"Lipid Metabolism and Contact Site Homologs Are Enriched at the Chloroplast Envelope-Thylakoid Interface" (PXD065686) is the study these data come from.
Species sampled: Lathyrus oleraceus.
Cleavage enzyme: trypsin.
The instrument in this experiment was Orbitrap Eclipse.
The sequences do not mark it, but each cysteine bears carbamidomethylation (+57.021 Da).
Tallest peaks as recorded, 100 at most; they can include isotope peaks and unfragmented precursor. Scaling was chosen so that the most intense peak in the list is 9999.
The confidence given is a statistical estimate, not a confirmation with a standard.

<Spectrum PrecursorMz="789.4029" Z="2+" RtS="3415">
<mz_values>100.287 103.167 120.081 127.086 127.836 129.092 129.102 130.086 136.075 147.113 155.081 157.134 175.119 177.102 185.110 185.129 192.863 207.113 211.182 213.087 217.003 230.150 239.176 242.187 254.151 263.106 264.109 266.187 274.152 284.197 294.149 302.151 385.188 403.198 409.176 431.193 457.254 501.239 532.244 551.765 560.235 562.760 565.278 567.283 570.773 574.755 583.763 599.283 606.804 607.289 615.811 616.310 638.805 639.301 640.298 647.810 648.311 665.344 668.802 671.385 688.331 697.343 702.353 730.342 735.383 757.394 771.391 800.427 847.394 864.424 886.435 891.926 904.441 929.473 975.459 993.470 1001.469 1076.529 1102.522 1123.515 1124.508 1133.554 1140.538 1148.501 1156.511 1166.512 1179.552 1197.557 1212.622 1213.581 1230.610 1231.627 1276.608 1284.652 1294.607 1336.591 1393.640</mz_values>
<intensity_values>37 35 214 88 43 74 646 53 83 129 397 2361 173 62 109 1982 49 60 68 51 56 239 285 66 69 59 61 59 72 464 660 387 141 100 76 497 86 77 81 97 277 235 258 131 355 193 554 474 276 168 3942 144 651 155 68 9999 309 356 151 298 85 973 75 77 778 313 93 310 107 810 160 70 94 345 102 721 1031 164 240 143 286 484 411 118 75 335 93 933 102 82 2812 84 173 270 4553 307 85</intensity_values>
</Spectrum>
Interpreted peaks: [(147.113, "y1"), (294.149, "y2"), (409.176, "y3"), (565.278, "y4"), (735.383, "y6"), (864.424, "y7"), (993.470, "y8"), (1140.538, "y9"), (570.773, "y9²⁺"), (1197.557, "y10"), (599.283, "y10²⁺"), (1294.607, "y11"), (647.810, "y11²⁺"), (697.343, "y12²⁺"), (185.129, "b2"), (284.197, "b3"), (1284.652, "b12"), (129.102, "y1-H2O"), (130.086, "y1-NH3"), (230.150, "y2-CH4SO"), (671.385, "y6-CH4SO"), (800.427, "y7-CH4SO"), (847.394, "y7-NH3"), (929.473, "y8-CH4SO"), (975.459, "y8-H2O"), (1123.515, "y9-NH3"), (1133.554, "y10-CH4SO"), (1179.552, "y10-H2O"), (567.283, "y10-CH4SO²⁺"), (1230.610, "y11-CH4SO"), (1276.608, "y11-H2O"), (615.811, "y11-CH4SO²⁺"), (638.805, "y11-H2O²⁺"), (665.344, "y12-CH4SO²⁺"), (266.187, "b3-H2O"), (157.134, "a2"), (127.086, "internal-PG-CO"), (155.081, "internal-PG"), (254.151, "internal-VPG"), (302.151, "internal-PGF"), (431.193, "internal-PGFE"), (560.235, "internal-PGFEE"), (120.081, "immonium F"), (616.310, "y11-CH4SO²⁺+i"), (639.301, "y11-H2O²⁺+i"), (648.311, "y11²⁺+i")]
Leading candidate: ALVPGFEEGIRDM[+15.9949]K
Confidence: 99%
Elemental formula: C69H112N18O22S | Monoisotopic mass: 1576.7919 Da | Cleavages seen: 11 of 13 | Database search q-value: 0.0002 | Neutral mass: 1576.791 Da | Order not shown by the fragments: A1-L2, G9-I10